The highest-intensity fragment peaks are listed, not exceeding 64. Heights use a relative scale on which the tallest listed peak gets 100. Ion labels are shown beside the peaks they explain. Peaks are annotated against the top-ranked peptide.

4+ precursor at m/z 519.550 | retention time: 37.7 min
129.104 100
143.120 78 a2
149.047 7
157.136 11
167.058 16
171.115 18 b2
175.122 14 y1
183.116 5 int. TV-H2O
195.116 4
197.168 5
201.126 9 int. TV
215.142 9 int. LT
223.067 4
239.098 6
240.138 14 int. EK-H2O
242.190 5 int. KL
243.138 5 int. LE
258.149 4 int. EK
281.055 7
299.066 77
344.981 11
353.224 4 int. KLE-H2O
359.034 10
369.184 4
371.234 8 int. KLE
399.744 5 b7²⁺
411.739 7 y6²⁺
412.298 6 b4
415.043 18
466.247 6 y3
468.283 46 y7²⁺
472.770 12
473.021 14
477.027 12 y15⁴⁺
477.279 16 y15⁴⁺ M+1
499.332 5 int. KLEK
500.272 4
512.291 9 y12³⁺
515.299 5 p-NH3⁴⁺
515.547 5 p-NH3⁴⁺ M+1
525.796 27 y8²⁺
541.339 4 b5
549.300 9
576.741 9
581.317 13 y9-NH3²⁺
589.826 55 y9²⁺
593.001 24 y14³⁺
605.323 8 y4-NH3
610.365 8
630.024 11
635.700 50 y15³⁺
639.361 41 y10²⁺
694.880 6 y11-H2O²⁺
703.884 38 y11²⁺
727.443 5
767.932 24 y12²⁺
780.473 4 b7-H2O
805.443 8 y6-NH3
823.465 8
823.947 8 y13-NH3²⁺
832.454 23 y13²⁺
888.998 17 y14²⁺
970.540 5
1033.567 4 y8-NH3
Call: AVKLEKEVQDLTVRYQR
Match confidence: 99%
PTMs: none
Theoretical neutral mass: 2074.1535 Da
Matched intensity: 64%
Cleavages seen: 12 of 16
Precursor neutral mass: 2074.171 Da
Stretches of unproven order: A1-V2, T12-R14, Y15-Q16

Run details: Species of origin: Homo sapiens. The digestion used trypsin. Precursor fragmentation: HCD.